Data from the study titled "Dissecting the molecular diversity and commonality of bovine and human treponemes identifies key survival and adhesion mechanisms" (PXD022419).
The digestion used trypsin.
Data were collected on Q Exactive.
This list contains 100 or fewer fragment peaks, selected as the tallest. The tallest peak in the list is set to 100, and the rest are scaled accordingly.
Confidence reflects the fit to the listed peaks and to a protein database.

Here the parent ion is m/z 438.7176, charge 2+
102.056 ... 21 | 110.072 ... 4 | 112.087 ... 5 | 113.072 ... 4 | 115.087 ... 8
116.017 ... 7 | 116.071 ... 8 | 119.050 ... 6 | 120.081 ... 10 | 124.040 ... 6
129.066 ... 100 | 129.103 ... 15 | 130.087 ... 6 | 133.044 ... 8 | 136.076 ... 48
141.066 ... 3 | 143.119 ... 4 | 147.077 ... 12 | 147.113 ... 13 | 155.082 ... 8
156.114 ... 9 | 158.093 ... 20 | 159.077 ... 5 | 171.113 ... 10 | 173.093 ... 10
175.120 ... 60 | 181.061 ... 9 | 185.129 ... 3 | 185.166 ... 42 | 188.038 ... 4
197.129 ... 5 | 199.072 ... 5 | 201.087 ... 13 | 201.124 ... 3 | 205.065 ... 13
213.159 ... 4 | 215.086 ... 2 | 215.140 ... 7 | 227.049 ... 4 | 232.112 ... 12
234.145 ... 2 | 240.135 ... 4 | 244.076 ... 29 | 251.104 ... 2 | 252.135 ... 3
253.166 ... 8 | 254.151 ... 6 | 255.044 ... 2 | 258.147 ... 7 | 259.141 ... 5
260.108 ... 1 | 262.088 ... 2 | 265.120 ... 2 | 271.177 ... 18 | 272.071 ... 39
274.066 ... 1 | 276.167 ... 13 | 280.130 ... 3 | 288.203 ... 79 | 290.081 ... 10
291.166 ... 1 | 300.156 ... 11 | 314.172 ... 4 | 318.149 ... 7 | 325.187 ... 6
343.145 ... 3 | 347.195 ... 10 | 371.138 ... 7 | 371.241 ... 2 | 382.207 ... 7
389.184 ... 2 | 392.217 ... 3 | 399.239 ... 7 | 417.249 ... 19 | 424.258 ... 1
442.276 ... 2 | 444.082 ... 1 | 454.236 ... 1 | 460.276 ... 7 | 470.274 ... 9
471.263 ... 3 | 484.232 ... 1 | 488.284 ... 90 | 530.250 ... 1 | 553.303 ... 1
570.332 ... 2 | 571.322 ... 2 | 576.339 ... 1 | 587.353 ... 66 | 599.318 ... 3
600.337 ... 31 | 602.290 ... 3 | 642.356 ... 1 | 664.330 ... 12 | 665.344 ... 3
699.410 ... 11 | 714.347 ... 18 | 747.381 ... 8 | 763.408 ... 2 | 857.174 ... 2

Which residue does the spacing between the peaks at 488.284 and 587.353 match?
A difference of 99.069 is observed; it matches valine (V), residue mass 99.068.

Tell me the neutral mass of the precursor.
Neutral mass = 2 × (m/z − 1.00728) = 875.421 Da.

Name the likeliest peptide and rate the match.
EC(+57.02)VAELR
Probability: 99%
Other candidates: none

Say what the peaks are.
488.284 [y4] | 288.203 [y2] | 587.353 [y5] | 175.120 [y1] | 272.071 [b2-H2O] | 102.056 [a1] | 158.093 [y1-NH3] | 417.249 [y3] | 271.177 [y2-NH3] | 201.087 [int. AE] | 232.112 [int. C(+57.02)V-CO] | 300.156 [int. VAE] | 171.113 [int. VA] | 290.081 [b2] | 173.093 [int. AE-CO] | 470.274 [y4-H2O] | 747.381 [y6] | 133.044 [Imm-C(cam)] | 399.239 [y3-H2O] | 371.138 [b3-H2O] | 112.087 [Imm-R-NH3] | 314.172 [int. AEL] | 143.119 [int. VA-CO] | 262.088 [a2] | 570.332 [y5-NH3] | 260.108 [int. C(+57.02)V]

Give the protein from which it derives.
Protein translocase subunit SecE (secE, A0A0B7GZL3, Treponema phagedenis), residues 37 to 43 (not unique: other genes encoding it, 1).

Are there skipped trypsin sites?
Zero missed sites.